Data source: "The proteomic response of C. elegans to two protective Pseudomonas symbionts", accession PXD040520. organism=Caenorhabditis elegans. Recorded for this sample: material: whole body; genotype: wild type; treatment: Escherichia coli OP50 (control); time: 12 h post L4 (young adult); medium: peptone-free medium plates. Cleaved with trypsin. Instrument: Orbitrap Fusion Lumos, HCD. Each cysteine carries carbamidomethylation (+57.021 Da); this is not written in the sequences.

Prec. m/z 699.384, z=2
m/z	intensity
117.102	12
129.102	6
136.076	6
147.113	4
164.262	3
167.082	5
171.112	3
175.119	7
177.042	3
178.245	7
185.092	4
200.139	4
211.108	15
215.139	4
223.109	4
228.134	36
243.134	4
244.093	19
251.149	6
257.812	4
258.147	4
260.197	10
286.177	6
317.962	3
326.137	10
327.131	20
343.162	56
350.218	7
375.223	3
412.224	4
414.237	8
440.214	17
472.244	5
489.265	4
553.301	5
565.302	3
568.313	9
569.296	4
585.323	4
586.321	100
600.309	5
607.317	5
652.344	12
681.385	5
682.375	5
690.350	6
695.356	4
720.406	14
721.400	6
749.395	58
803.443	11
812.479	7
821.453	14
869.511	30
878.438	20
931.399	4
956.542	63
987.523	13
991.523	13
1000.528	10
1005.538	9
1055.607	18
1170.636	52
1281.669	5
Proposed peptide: VQDVSGLLPNDLK (0.99)
Modifications: none; Matched intensity: 62%; Bonds covered: 9 of 12; Protein: Troponin T (mup-2, Q27371); Neutral mass: 1396.753 Da
Peaks accounted for:
117.102	12	?
129.102	6	y(1)-H2O
136.076	6	?
147.113	4	y(1)
164.262	3	?
167.082	5	?
171.112	3	internal GL
175.119	7	?
177.042	3	?
178.245	7	?
185.092	4	?
200.139	4	a(2)
211.108	15	b(2)-NH3
215.139	4	?
223.109	4	?
228.134	36	b(2)
243.134	4	?
244.093	19	internal QD
251.149	6	?
257.812	4	?
258.147	4	internal SGL
260.197	10	y(2)
286.177	6	?
317.962	3	?
326.137	10	b(3)-NH3
327.131	20	internal PND
343.162	56	b(3)
350.218	7	?
375.223	3	y(3)
412.224	4	?
414.237	8	?
440.214	17	internal LPND
472.244	5	y(4)-NH3
489.265	4	y(4)
553.301	5	?
565.302	3	?
568.313	9	y(5)-H2O
569.296	4	y(5)-NH3
585.323	4	?
586.321	100	y(5)
600.309	5	?
607.317	5	?
652.344	12	?
681.385	5	?
682.375	5	y(6)-NH3
690.350	6	?
695.356	4	?
720.406	14	?
721.400	6	?
749.395	58	?
803.443	11	?
812.479	7	?
821.453	14	?
869.511	30	y(8)
878.438	20	?
931.399	4	?
956.542	63	y(9)
987.523	13	?
991.523	13	?
1000.528	10	?
1005.538	9	b(10)-H2O
1055.607	18	y(10)
1170.636	52	y(11)
1281.669	5	y(12)-NH3
Another precursor seems to contribute: IHVQEITPSVIEPSYGIGR, 3+, precursor 699.04. Ions: y(1) 175.119, b(2) 251.149, b(3) 350.218, b(5) 607.317, y(6) 652.344, b(6) 720.406, y(7) 749.395, b(7) 821.453, y(8) 878.438, y(9) 991.523